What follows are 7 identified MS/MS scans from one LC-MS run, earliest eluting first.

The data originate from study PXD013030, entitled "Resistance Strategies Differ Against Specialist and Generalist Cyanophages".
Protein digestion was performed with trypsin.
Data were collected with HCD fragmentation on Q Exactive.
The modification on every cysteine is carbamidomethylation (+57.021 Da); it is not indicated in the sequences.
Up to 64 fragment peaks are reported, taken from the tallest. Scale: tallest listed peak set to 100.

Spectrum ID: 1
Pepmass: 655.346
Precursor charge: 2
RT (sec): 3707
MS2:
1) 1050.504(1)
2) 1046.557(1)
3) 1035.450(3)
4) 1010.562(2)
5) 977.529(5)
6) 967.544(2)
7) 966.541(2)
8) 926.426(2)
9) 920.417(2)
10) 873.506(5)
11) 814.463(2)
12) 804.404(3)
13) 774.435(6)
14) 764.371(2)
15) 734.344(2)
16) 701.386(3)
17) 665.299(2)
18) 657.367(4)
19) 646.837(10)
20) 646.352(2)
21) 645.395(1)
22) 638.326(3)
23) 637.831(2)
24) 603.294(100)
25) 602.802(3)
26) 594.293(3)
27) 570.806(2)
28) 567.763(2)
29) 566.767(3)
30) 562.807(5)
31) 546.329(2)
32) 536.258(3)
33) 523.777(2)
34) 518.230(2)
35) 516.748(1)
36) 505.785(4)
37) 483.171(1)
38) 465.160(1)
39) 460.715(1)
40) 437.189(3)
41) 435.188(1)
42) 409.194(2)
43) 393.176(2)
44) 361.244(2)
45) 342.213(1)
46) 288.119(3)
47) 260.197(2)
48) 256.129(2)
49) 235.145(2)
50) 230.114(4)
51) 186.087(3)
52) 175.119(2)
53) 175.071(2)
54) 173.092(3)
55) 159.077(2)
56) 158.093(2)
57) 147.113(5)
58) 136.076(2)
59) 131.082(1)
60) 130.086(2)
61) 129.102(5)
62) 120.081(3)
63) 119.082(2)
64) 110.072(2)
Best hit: NANHVEVGQTLK
P(correct): 99%
Mods: none
Order not shown by the fragments: N1-A2, G8-Q9
Identified fragments:
147.11  y1
260.20  y2
361.24  y3
546.33  y5
645.40  y6
774.44  y7
873.51  y8
1010.56  y9
505.79  y9++
562.81  y10++
186.09  b2
437.19  b4
536.26  b5
665.30  b6
764.37  b7
1050.50  b10
129.10  y1-H2O
130.09  y1-NH3
516.75  b10-H2O++
158.09  a2
409.19  a4
646.84  precursor-NH3++
110.07  immonium H

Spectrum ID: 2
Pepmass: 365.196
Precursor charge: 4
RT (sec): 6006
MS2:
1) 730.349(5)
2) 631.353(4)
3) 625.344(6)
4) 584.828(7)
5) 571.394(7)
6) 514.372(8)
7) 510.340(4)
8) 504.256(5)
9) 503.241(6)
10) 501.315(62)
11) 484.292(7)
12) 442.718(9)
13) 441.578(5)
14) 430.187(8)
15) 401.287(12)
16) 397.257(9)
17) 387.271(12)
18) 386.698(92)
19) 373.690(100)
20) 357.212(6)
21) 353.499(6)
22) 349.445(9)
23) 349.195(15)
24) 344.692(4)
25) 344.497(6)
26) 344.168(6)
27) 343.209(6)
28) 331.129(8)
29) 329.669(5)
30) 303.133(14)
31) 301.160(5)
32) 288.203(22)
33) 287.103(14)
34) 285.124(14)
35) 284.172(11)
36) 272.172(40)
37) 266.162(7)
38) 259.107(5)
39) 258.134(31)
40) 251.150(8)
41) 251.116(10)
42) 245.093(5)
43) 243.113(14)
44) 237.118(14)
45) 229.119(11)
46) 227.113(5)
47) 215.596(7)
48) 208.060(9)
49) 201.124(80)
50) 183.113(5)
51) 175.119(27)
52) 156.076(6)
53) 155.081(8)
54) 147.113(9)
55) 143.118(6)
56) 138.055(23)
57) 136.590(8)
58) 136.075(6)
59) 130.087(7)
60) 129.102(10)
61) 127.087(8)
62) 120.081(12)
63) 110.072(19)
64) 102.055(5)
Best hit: AM[+15.9949]AFREPELLHK
P(correct): 90%
Mods: oxidation on M2
Order not shown by the fragments: A1-A3, F4-E8
Identified fragments:
147.11  y1
284.17  y2
397.26  y3
510.34  y4
584.83  y9++
129.10  y1-H2O
130.09  y1-NH3
266.16  y2-H2O
155.08  b2-CH4SO
349.20  precursor-CH4SO++++
102.06  immonium E
110.07  immonium H
120.08  immonium F
349.45  precursor-CH4SO++++ 13C

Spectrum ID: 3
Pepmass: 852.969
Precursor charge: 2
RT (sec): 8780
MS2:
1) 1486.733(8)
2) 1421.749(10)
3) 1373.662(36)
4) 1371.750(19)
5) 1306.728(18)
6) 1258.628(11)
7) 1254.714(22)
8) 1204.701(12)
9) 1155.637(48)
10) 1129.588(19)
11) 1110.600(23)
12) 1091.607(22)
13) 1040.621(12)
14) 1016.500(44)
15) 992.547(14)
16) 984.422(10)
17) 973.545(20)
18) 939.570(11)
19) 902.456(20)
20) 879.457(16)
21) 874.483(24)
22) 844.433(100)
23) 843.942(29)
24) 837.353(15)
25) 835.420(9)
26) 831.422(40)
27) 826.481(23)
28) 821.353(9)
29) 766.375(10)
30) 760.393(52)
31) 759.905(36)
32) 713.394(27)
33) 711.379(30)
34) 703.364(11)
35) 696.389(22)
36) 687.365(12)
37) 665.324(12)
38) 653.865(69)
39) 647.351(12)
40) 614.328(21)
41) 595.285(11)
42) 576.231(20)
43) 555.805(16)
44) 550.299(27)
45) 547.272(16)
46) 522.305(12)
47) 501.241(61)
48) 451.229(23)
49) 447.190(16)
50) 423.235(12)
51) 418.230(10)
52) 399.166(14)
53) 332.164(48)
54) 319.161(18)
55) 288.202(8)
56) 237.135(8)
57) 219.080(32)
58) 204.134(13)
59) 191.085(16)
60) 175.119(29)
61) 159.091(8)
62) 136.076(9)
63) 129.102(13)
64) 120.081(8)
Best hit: LAEHVDTLIVIPNDR
P(correct): 99%
Mods: none
Order not shown by the fragments: L1-E3, P12-D14
Identified fragments:
175.12  y1
501.24  y4
614.33  y5
713.39  y6
826.48  y7
939.57  y8
1040.62  y9
1155.64  y10
1254.71  y11
696.39  y12++
451.23  b4
550.30  b5
665.32  b6
766.38  b7
879.46  b8
992.55  b9
1091.61  b10
1204.70  b11
423.24  a4
522.31  a5
Likely interfering peptide: M[+15.9949]AIDEINAAGGVEVDGK, charge 2, m/z 852.91; its peaks: y2 204.13, b2 219.08, y3 319.16, b3 332.16, y4 418.23, b4 447.19, y5 547.27, b5 576.23, y7 703.36, y9 831.42, y10 902.46, y11 1016.50, y12 1129.59, y13 1258.63, y14 1373.66, y15 1486.73

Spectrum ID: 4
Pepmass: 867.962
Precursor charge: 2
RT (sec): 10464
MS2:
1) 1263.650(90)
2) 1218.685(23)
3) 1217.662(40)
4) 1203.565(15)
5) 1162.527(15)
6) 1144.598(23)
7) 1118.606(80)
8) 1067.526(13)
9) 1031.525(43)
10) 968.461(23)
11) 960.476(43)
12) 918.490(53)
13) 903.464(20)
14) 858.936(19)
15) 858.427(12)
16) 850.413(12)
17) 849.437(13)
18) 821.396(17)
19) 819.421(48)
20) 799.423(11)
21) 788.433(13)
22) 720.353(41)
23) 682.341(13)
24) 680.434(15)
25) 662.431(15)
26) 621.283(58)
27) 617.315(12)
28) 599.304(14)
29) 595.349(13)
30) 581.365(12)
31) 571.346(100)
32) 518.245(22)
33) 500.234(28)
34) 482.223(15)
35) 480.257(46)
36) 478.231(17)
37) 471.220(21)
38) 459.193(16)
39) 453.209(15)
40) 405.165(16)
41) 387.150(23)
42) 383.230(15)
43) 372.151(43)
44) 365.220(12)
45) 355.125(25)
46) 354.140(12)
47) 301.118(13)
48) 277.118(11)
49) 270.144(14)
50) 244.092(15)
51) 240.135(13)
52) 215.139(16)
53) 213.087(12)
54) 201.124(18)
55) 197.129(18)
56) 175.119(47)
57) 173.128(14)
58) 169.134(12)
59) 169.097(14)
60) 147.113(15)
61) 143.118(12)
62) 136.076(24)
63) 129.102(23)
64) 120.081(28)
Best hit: SSETLVSLVVVGQDSSK
P(correct): 99%
Mods: none
Order not shown by the fragments: S1-T4, S7-L8, G12-S16
Identified fragments:
147.11  y1
621.28  y6
720.35  y7
819.42  y8
918.49  y9
1118.61  y11
405.17  b4
518.25  b5
617.32  b6
129.10  y1-H2O
387.15  b4-H2O
500.23  b5-H2O
599.30  b6-H2O
799.42  b8-H2O

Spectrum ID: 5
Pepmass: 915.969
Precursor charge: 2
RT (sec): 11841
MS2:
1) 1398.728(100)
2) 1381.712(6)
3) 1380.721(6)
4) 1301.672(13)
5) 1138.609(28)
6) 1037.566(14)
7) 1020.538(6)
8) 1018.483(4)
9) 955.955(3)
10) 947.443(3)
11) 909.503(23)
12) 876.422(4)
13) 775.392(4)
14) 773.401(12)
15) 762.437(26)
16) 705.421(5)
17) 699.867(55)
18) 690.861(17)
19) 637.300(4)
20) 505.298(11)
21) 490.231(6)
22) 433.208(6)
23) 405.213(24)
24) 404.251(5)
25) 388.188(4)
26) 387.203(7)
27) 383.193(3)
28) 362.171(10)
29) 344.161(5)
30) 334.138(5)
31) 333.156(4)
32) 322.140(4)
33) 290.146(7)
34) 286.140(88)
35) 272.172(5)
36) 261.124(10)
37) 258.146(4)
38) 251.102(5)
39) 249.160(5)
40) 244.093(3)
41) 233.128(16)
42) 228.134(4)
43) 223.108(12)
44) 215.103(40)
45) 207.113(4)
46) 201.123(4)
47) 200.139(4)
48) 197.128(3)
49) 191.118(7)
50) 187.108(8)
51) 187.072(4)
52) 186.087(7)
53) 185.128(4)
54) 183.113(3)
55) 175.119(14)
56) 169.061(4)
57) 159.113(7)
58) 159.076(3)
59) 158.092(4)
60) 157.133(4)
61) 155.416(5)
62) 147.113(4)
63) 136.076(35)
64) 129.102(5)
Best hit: VDAFPYTQFGSITGSLK
P(correct): 99%
Mods: none
Order not shown by the fragments: V1-D2, S11-I12, G14-L16
Identified fragments:
147.11  y1
404.25  y4
505.30  y5
705.42  y7
762.44  y8
909.50  y9
1037.57  y10
1138.61  y11
1301.67  y12
1398.73  y13
699.87  y13++
773.40  y14++
215.10  b2
286.14  b3
433.21  b4
129.10  y1-H2O
1020.54  y10-NH3
1380.72  y13-H2O
1381.71  y13-NH3
690.86  y13-H2O++
187.11  a2
258.15  a3
405.21  a4
159.08  int(TG)
183.11  int(SI-H2O)
187.07  int(DA)
201.12  int(SI)
233.13  int(PY-CO)
261.12  int(PY)
333.16  int(QFG)
334.14  int(DAF)
344.16  int(PYT-H2O)
362.17  int(PYT)
490.23  int(PYTQ)
637.30  int(PYTQF)
136.08  immonium Y

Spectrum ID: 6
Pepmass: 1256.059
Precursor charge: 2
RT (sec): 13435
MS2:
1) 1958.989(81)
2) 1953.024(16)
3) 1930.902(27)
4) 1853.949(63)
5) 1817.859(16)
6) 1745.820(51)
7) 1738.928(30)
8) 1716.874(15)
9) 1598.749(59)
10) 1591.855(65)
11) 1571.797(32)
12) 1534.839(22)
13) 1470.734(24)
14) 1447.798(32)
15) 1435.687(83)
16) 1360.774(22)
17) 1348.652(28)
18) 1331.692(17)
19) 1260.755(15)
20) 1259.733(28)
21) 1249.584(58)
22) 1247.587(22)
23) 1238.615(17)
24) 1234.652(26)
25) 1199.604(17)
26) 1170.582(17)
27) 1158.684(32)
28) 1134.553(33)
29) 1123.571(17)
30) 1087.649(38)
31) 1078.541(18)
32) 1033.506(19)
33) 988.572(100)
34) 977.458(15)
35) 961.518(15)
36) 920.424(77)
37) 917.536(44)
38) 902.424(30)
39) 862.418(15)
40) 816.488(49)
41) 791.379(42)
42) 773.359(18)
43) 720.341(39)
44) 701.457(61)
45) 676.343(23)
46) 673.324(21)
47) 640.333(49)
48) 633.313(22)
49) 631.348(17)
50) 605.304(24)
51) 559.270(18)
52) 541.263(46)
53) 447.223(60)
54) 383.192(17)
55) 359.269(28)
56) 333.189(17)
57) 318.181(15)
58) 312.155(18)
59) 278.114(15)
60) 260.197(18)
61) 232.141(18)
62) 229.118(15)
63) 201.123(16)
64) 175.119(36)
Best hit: YNSSEGGAFYSVDTIEASWNTGR
P(correct): 99%
Mods: none
Order not shown by the fragments: Y1-N2, S3-E5, G6-A8, W19-N20
Identified fragments:
175.12  y1
232.14  y2
333.19  y3
633.31  y5
720.34  y6
791.38  y7
920.42  y8
1033.51  y9
1134.55  y10
1249.58  y11
1348.65  y12
1435.69  y13
1598.75  y14
1745.82  y15
1930.90  y18
278.11  b2

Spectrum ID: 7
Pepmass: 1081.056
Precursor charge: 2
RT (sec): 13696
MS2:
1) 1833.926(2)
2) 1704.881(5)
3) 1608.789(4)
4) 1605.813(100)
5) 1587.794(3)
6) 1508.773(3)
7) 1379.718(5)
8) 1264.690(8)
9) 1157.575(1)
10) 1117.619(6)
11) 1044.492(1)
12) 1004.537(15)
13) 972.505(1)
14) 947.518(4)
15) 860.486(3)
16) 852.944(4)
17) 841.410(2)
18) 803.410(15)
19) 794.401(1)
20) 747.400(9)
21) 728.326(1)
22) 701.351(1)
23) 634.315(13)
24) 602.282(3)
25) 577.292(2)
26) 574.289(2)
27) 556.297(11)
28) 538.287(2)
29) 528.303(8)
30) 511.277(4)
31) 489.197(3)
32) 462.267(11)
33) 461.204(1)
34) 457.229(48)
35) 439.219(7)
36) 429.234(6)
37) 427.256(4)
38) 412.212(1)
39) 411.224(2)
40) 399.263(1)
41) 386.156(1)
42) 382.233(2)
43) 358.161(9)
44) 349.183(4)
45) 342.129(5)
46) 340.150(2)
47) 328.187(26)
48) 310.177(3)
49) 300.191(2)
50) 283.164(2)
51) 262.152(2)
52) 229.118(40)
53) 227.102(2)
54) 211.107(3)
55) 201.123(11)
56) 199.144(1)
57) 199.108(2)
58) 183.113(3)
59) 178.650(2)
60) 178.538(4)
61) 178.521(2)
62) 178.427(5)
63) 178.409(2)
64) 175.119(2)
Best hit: VEVEVPEDFLGSIIGDLSSR
P(correct): 99%
Mods: none
Order not shown by the fragments: V1-E2, P6-E7
Identified fragments:
175.12  y1
262.15  y2
349.18  y3
462.27  y4
577.29  y5
634.32  y6
747.40  y7
860.49  y8
947.52  y9
1004.54  y10
1117.62  y11
1264.69  y12
1379.72  y13
1605.81  y15
803.41  y15++
1704.88  y16
852.94  y16++
1833.93  y17
229.12  b2
328.19  b3
457.23  b4
556.30  b5
1044.49  b9
1157.58  b10
1587.79  y15-H2O
794.40  y15-H2O++
211.11  b2-H2O
310.18  b3-H2O
439.22  b4-H2O
538.29  b5-H2O
201.12  a2
300.19  a3
429.23  a4
528.30  a5
199.11  int(PE-CO)
227.10  int(PE)
340.15  int(EVE-H2O)
342.13  int(PED)
358.16  int(EVE)
489.20  int(PEDF)
602.28  int(PEDFL)